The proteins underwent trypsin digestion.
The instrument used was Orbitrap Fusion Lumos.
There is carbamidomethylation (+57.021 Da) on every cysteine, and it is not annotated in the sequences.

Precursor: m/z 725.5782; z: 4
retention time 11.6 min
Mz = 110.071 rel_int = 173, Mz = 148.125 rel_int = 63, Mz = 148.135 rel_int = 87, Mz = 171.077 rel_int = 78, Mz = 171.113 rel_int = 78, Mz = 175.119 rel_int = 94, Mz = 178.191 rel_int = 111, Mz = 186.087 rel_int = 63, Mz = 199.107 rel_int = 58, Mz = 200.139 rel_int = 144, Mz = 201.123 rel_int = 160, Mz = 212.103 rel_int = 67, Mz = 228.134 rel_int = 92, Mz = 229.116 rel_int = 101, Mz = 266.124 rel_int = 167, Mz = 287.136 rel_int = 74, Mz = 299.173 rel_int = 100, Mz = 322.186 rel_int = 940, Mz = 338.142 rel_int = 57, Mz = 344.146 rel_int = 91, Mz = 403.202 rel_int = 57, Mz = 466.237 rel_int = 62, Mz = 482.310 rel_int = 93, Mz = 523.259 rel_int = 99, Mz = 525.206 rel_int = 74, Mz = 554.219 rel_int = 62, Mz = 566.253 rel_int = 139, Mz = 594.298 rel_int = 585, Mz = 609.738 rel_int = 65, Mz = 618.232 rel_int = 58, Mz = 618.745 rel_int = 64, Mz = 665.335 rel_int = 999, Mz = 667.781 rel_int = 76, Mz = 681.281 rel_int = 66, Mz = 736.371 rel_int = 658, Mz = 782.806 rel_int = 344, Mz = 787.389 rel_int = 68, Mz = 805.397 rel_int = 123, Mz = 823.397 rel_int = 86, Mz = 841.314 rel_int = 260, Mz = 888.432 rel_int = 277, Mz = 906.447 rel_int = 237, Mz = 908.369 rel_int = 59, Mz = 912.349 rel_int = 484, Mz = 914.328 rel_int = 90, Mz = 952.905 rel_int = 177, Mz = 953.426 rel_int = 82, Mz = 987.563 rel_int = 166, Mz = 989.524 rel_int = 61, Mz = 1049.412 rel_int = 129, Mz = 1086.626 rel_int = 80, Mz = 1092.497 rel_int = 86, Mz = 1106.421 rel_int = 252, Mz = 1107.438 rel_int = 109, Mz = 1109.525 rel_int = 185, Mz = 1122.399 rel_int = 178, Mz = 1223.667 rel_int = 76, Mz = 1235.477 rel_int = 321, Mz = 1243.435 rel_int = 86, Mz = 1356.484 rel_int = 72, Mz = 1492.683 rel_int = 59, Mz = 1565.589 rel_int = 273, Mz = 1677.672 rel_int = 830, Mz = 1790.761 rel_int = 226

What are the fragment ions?
175.119: y1, 322.186: y2, 566.253: y4, 681.281: y5, 841.314: y6, 912.349: y7, 1049.412: y8, 525.206: y8++, 1106.421: y9, 1235.477: y10, 618.232: y10++, 667.781: y11++, 782.806: y13++, 1677.672: y14, 1790.761: y15, 952.905: y16++, 266.124: b2, 466.237: b4, 523.259: b5, 594.298: b6, 665.335: b7, 736.371: b8, 823.397: b9, 1109.525: b12, 609.738: y10-NH3++, 805.397: b9-H2O, 403.202: b9-H2O++, 906.447: b10-H2O, 1092.497: b12-NH3, 888.432: b18-H2O++, 171.113: internal LG, 186.087: internal AN, 200.139: internal NL-CO, 201.123: internal SL, 228.134: internal NL, 229.116: internal LD, 287.136: internal TAN, 299.173: internal ANL, 344.146: internal LDD, 110.071: Imm-H

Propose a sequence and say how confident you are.
HQSLGAAASTANLLDDVEGHACDEDFR (99%)

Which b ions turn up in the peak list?
b2, b4, b5, b6, b7, b8, b9 and b12.

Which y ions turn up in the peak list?
y1, y2, y4, y5, y6, y7, y8, y9, y10, y11, y13, y14, y15 and y16.

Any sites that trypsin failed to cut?
None.

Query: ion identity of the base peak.
The peak at m/z 665.335 comes from b7, that is, the first 7 residues (HQSLGAA), charge 1+.